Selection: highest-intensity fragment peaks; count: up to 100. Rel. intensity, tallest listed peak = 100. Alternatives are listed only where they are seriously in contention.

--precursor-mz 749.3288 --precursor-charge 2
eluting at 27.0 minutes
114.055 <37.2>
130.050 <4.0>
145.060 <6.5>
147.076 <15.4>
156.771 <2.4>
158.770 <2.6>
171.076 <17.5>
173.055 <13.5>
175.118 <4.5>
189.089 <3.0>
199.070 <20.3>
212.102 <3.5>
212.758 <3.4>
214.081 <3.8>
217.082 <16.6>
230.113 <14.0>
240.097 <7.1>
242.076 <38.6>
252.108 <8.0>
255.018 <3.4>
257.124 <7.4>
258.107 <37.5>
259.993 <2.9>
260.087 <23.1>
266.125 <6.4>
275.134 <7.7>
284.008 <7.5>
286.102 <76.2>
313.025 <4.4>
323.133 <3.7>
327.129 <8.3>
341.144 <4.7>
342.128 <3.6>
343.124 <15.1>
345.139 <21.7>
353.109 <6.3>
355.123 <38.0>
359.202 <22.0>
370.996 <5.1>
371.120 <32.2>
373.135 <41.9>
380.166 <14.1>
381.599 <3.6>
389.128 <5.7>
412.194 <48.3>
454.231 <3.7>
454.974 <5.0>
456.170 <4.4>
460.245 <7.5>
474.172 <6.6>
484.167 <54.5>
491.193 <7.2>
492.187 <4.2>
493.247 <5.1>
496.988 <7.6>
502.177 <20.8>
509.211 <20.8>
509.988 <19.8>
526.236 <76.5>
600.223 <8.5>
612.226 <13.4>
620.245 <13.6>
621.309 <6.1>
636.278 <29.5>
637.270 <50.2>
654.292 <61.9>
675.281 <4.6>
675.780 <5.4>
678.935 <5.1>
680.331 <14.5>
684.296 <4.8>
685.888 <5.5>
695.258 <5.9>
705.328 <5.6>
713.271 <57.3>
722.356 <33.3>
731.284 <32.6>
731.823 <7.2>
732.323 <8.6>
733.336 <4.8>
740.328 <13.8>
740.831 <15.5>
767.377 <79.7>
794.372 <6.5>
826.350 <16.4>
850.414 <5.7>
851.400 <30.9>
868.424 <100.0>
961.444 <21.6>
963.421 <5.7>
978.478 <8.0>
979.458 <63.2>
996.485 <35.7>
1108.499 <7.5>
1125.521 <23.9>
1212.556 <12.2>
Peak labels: 147.076 y1 | 275.134 y2 | 412.194 y3 | 526.236 y4 | 654.292 y5 | 767.377 y6 | 868.424 y7 | 996.485 y8 | 1125.521 y9 | 1212.556 y10 | 114.055 b1 | 171.076 b2 | 286.102 b3 | 373.135 b4 | 502.177 b5 | 731.284 b7 | 130.050 y1-NH3 | 257.124 y2-H2O | 509.211 y4-NH3 | 637.270 y5-NH3 | 850.414 y7-H2O | 851.400 y7-NH3 | 978.478 y8-H2O | 979.458 y8-NH3 | 1108.499 y9-NH3 | 684.296 y12-NH3^2 | 355.123 b4-H2O | 484.167 b5-H2O | 612.226 b6-H2O | 713.271 b7-H2O | 826.350 b8-H2O | 258.107 a3 | 345.139 a4 | 740.328 p-H2O^2 | 145.060 int. GD-CO | 173.055 int. GD | 199.070 int. SE-H2O | 212.102 int. QT-H2O | 217.082 int. SE | 230.113 int. QT | 242.076 int. GDS-H2O | 252.108 int. NH | 260.087 int. GDS | 266.125 int. HQ | 380.166 int. QNH | 389.128 int. GDSE | 493.247 int. LQNH | 740.831 p-H2O^2 isotope
Ranking:
  (ac)-AGDSEQTLQNHQQ, probability 99%
PTMs: acetylation on the N-terminus
Formula: C59H92N20O26
Monoisotopic mass: 1496.6492 Da
Mass error: -4.1 ppm
Backbone bonds with an ion: 12 of 12
Species: Homo sapiens
Residues whose order the peaks leave open: none

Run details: The specimen is from Homo sapiens. Fragmentation technique: HCD.